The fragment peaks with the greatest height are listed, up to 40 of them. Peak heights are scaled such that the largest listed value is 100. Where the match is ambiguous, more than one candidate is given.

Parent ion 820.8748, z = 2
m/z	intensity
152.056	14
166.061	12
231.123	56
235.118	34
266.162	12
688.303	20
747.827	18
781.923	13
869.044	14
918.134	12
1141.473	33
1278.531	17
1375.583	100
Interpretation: KHPHSMGEWSMASR (low, 60%)
Observed mass: 1639.735 Da
Peak annotations:
152.056	14	unassigned
166.061	12	unassigned
231.123	56	unassigned
235.118	34	internal HP
266.162	12	b2
688.303	20	unassigned
747.827	18	y13-H2O²⁺
781.923	13	unassigned
869.044	14	unassigned
918.134	12	unassigned
1141.473	33	y10
1278.531	17	y11
1375.583	100	y12

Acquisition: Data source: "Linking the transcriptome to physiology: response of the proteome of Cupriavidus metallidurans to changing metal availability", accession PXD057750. The sample material stems from Cupriavidus metallidurans CH34. The sample: medium: Tris-buffered mineral salt medium with sodium gluconate. Cleaved with trypsin. Peptides were fragmented with HCD and the spectra were recorded on Orbitrap Exploris 480.